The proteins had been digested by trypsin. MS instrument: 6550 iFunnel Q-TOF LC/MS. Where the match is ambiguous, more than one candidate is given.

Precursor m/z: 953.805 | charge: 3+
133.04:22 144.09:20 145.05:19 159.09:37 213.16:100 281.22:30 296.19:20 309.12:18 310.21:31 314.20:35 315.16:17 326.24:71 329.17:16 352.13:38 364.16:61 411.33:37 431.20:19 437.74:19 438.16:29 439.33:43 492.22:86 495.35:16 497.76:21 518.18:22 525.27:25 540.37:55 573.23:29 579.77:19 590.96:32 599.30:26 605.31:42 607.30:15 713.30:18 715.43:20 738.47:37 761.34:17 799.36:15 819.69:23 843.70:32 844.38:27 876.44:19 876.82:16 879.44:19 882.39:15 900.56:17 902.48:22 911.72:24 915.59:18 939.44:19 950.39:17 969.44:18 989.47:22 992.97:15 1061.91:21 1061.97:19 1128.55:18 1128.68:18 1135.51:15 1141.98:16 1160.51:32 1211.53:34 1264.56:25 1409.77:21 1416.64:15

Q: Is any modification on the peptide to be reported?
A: Yes, the peptide carries carbamidomethylation on C10, carbamidomethylation on C18 and carbamidomethylation on C23.

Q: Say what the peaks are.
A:
y(3) +GC[+57.0215]K: 364.16
y(4) +Q: 492.22
y(5) +I: 605.31
y(9): 1135.51
y(10) +E: 1264.56
y(12)^2 +AW: 761.34
y(19)^2: 1160.51
b(2) +VI: 213.16
b(3) +L: 326.24
b(4) +I: 439.33
b(5) +T: 540.37
b(7) +PT: 738.47
b(13): 1409.77
y(7)-NH3^2: 431.20
a(4): 411.33
WEEQ internal: 573.23
immonium W: 159.09

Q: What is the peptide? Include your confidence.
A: VILITPTPLC[+57.0215]ETAWEEQC[+57.0215]IIQGC[+57.0215]K
Certainty: near certain
Competing matches: none